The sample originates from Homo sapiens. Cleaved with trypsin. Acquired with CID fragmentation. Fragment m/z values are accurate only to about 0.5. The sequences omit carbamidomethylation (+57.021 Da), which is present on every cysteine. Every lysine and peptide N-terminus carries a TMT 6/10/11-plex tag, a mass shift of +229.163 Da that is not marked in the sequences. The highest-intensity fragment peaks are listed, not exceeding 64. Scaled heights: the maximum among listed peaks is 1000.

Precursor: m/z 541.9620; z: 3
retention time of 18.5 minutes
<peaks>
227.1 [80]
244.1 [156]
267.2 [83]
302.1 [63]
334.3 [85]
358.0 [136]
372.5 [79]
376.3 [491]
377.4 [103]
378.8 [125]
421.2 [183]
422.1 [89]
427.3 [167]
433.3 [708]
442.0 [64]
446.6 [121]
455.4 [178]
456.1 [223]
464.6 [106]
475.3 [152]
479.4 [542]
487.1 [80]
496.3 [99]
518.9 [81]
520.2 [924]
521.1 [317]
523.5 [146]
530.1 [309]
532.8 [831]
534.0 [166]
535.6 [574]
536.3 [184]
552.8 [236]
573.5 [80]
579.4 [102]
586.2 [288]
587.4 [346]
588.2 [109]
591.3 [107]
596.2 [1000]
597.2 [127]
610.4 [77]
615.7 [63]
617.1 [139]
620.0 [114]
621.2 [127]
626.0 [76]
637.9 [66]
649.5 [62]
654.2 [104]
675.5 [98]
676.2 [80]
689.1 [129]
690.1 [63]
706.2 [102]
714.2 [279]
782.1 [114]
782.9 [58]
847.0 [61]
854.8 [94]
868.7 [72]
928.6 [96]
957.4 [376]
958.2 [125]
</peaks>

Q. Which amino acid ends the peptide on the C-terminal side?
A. Lysine (K).

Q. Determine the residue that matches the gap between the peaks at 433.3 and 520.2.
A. A residue mass of 87.0, that of serine (S), matches the observed gap of 86.9.

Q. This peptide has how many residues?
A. Its length is 10 residues.

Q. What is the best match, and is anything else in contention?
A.
1) EQVQQDFSGK: 0.99

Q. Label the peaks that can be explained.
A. 334.3 (y4++), 376.3 (y1), 377.4 (y1 isotope), 433.3 (y2), 456.1 (y6++), 479.4 (b6++), 487.1 (b2), 520.2 (y3), 521.1 (y3 isotope), 552.8 (b7++), 586.2 (b3), 587.4 (b8-H2O++), 596.2 (b8++), 615.7 (b9-H2O++), 714.2 (b4), 957.4 (b6), 958.2 (b6 isotope)

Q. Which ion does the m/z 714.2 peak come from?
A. That peak, m/z 714.2, is b4: the first 4 residues (EQVQ), charge 1+.

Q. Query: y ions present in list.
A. y1, y2, y3, y4 and y6.

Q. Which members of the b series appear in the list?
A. b2, b3, b4, b6, b7 and b8.